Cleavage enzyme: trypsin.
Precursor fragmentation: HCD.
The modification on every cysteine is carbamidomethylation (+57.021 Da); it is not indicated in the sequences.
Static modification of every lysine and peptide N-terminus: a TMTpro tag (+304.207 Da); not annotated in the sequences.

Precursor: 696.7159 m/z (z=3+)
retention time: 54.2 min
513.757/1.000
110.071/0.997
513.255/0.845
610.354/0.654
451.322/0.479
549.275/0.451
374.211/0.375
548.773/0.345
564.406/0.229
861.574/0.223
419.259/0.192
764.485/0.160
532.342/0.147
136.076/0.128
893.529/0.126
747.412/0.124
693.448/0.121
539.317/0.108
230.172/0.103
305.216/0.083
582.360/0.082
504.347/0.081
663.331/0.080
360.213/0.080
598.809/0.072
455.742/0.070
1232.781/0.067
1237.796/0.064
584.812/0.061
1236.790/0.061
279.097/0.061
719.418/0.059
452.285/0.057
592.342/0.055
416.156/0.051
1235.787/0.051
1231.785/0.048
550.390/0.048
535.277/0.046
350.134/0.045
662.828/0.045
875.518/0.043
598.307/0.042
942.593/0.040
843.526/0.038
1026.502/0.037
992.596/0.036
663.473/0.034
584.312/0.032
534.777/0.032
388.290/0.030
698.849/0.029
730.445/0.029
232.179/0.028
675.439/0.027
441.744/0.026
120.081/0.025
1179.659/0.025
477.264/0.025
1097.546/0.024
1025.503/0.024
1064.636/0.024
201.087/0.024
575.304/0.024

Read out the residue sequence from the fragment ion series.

The 3+ precursor at m/z 696.7159 corresponds to a neutral mass of 2087.126 Da.

y series | from C-terminus | start H2O + H+ (19.018):
y1 451.322: +432.304 = K(+304.21)
y2 564.406: +113.084 = L/I
y3 693.448: +129.042 = E
y4 764.485: +71.037 = A
y5 893.529: +129.044 = E
y6 992.596: +99.067 = V
Mass difference, last y ion to MH+: 1095.54 = a gap that this step does not resolve

b ions: N-terminus first, starting mass one proton (1.007):
b1 452.285: +451.278 = F with the terminal +304.21
b2 539.317: +87.032 = S
b3 610.354: +71.037 = A
b4 747.412: +137.058 = H
b6 1025.503: +278.091 = a mass that would fit D + Y, or F + M, or M + M(+15.99)

Given the precursor mass, the b ion at 1025.503 and the y ion at 992.596 break bonds that are 71.04 apart: A

Result: FSAH[278.091 Da]AVEAELK, incomplete where a mass is shown. Read L as L or I.

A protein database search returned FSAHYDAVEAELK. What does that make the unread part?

- YD: calculated 278.090, observed 278.091
Total: 2087.118 Da calculated, 2087.126 Da from the precursor.

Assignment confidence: 99%
Peak annotations: imm. H 110.071; imm. F 120.081; imm. Y 136.076; internal-EA 201.087; internal-YD 279.097; cleaved tag 305.216; internal-YDA 350.134; b4 2+ 374.211; internal-HYD 416.156; y1 451.322; b1 452.285; b5 2+ 455.742; b6 2+ 513.255; b6 2+ 13C 513.757; b2 539.317; b7 2+ 548.773; b7 2+ 13C 549.275; y2 564.406; a3 582.360; b3-H2O 592.342; b8 2+ 598.307; b3 610.354; b9 2+ 662.828; y3-H2O 675.439; y3 693.448; a4 719.418; b4 747.412; y4 764.485; y5-H2O 875.518; y5 893.529; y6 992.596; b6 1025.503